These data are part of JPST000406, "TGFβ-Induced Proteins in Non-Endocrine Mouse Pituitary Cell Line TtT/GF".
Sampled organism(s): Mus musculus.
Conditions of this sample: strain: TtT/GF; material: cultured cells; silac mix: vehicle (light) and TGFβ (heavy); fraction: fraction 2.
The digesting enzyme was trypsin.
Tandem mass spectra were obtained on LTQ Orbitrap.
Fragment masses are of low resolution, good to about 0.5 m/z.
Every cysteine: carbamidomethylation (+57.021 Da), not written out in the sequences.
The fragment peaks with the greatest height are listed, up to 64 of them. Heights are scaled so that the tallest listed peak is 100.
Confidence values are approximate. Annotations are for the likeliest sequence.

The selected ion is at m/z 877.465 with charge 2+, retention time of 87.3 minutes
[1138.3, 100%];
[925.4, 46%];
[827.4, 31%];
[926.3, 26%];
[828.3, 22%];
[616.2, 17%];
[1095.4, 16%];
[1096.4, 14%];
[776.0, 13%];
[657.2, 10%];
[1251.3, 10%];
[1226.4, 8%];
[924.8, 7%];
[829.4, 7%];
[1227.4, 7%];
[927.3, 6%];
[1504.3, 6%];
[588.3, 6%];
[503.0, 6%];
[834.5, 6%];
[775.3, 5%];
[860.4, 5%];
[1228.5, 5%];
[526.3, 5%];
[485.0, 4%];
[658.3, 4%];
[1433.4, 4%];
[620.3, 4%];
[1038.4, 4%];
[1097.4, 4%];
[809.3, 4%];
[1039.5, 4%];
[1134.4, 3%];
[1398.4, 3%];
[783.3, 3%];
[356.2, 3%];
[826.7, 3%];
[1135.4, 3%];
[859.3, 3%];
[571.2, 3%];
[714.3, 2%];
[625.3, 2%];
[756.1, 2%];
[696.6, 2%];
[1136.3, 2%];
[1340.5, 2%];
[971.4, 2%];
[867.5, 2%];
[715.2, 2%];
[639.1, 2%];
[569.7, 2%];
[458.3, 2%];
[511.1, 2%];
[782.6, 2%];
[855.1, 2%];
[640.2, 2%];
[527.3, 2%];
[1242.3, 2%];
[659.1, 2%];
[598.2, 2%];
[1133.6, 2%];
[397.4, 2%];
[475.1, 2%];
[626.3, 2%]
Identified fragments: y6 620.3 | y7 783.3 | y10 1138.3 | y11 1251.3 | y12 1398.4 | y13++ 756.1 | b4 503.0 | b5 616.2 | b8 971.4 | b9 1134.4 | b12 1433.4 | b13 1504.3 | b4-H2O 485.0 | a5 588.3 | b9 M+1 1135.4
Possible identities: {"LELFLPEEYPMAAPK(+6.02)": "99%"}
PTMs: a heavy SILAC label on K15
Calculated monoisotopic mass: 1752.9104 Da
Explained intensity: 36%
Bonds covered: 8 of 14
Order taken from the database: L1-E2, P6-E8, P10-A12, P14-K15